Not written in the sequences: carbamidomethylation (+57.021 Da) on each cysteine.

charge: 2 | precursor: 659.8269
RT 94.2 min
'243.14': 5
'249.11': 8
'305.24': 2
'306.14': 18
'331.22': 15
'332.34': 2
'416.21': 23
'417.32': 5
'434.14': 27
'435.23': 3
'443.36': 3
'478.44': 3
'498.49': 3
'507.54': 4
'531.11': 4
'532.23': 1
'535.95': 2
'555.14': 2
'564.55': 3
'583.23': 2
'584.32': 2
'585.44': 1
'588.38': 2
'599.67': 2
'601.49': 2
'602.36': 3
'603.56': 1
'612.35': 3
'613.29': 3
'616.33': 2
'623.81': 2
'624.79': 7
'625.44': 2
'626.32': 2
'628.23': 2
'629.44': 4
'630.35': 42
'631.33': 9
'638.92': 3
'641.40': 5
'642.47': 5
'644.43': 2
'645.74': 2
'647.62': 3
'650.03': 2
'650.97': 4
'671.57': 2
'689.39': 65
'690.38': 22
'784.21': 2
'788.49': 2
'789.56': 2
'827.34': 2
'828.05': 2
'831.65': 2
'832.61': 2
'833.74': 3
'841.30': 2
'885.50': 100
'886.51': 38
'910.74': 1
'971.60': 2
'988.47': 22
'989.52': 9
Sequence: [Formyl]-YGGQPVPNFPSK
Confidence in the match: 80%
Other contenders: none in contention
Measured neutral mass: 1317.639 Da
Fragment assignments:
249.11,b2
306.14,b3
331.22,y3
416.21,b4-H2O
417.32,b4-H2O M+1
434.14,b4
435.23,b4 M+1
443.36,y8++
507.54,y9++
531.11,b5
532.23,b5 M+1
564.55,y11++
602.36,a6
612.35,b6-H2O
613.29,b6-NH3
630.35,b6
631.33,b6 M+1
650.97,parent-H2O++
689.39,y6
690.38,y6 M+1
841.30,b8
885.50,y8
886.51,y8 M+1
988.47,b9
989.52,b9 M+1

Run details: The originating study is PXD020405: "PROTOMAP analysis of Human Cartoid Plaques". The sample derives from Homo sapiens. Sample details: material: carotid atherosclerotic plaque tissue; clinical group: carotid atherosclerosis; method: SDS-PAGE in-gel tryptic digest, label-free LC-MS/MS; fraction: gel band 1. Protease for the digest: trypsin. Acquired with CID fragmentation. MS2 resolution: low (0.5 m/z tolerance).